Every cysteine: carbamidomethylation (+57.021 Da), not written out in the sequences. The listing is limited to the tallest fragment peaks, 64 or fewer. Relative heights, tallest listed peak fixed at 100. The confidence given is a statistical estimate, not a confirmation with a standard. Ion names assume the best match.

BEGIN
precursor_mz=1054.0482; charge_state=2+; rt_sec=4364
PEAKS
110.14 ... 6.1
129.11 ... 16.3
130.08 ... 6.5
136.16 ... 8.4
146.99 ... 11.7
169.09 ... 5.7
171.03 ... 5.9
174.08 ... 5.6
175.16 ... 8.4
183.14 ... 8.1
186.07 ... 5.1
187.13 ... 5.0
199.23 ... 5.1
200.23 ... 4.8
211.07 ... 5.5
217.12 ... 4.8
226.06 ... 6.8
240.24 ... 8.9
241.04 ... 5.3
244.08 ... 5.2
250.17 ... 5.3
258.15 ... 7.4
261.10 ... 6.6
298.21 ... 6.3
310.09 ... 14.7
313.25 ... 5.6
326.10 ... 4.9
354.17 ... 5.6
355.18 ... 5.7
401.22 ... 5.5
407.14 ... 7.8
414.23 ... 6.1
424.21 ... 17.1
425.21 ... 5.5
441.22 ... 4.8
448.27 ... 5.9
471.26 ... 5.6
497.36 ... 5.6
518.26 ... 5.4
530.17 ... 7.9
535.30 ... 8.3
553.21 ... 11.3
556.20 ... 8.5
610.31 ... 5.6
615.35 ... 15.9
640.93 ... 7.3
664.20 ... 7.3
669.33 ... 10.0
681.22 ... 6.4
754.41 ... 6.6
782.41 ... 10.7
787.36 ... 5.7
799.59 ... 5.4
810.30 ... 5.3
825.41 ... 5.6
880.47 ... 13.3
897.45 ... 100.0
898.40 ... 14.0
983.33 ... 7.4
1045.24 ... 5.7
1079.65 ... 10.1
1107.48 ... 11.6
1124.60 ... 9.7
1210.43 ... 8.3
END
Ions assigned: 146.99 (y1); 310.09 (y2); 424.21 (y3); 553.21 (y4); 681.22 (y5); 810.30 (y6); 1210.43 (y9); 258.15 (b2); 556.20 (b5); 669.33 (b6); 782.41 (b7); 897.45 (b8); 1107.48 (b10); 407.14 (y3-NH3); 664.20 (y5-NH3); 983.33 (y7-NH3); 880.47 (b8-NH3); 754.41 (a7); 1079.65 (a10); 129.11 (a1 or y1-H2O); 136.16 (immonium Y); 898.40 (b8 iso1)
Candidates:
- RTQGLLLDPIW[Trp->Kynurenin]EQENYK (probable)
PTMs: oxidation to kynurenine on W11
Elemental formula: C94H147N25O30
Backbone bonds with an ion: 12 of 16
Protein match: Putative major capsid protein (SPN3US_0075, G5DEG8)

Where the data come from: Source organism: Salmonella phage SPN3US. Sample details: material: cells; medium: M9CA medium with glucose. Digestion protease: trypsin. Note that the instrument was Orbitrap Fusion Lumos. The fragment scans are low resolution (about ±0.5 m/z).